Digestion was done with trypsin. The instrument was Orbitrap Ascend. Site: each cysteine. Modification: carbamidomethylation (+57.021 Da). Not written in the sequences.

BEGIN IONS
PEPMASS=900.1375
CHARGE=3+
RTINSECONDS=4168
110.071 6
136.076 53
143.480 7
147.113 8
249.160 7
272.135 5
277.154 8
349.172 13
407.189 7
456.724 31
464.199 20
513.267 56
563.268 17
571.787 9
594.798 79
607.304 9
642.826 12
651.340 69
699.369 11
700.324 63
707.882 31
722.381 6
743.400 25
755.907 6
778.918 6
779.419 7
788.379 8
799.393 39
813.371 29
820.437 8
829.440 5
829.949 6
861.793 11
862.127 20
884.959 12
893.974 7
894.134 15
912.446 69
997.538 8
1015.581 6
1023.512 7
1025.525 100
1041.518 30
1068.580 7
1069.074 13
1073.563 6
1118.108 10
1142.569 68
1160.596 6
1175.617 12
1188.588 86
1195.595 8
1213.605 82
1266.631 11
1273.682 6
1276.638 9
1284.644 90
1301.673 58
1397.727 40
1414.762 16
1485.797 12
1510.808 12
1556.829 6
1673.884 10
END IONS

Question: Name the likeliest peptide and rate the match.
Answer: DRPSVEEVIYLLAATELVHVDSDK, very high

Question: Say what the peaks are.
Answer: H immonium = 110.071 | Y immonium = 136.076 | y1 = 147.113 | int(IY-CO) = 249.160 | b2 = 272.135 | int(IY) = 277.154 | y3 = 349.172 | b7^2+ = 407.189 | b8^2+ = 456.724 | y4 = 464.199 | b9^2+ = 513.267 | y5 = 563.268 | y10^2+ = 571.787 | b10^2+ = 594.798 | y11^2+ = 607.304 | y12^2+ = 642.826 | b11^2+ = 651.340 | y13^2+ = 699.369 | y6 = 700.324 | b12^2+ = 707.882 | b13^2+ = 743.400 | y14^2+ = 755.907 | b14^2+ = 778.918 | b14^2+ isotope = 779.419 | y7 = 799.393 | b7 = 813.371 | b15-H2O^2+ = 820.437 | b15^2+ = 829.440 | b15^2+ isotope = 829.949 | y23^3+ = 861.793 | y23^3+ isotope = 862.127 | b16-H2O^2+ = 884.959 | parent-H2O^3+ = 894.134 | b8 = 912.446 | y9-H2O = 1023.512 | b9 = 1025.525 | y9 = 1041.518 | b19^2+ = 1068.580 | b19^2+ isotope = 1069.074 | b20^2+ = 1118.108 | y10 = 1142.569 | a10 = 1160.596 | b21^2+ = 1175.617 | b10 = 1188.588 | y11-H2O = 1195.595 | y11 = 1213.605 | y12-H2O = 1266.631 | a11 = 1273.682 | b23^2+ = 1276.638 | y12 = 1284.644 | b11 = 1301.673 | y13 = 1397.727 | b12 = 1414.762 | b13 = 1485.797 | y14 = 1510.808 | b14 = 1556.829 | y15 = 1673.884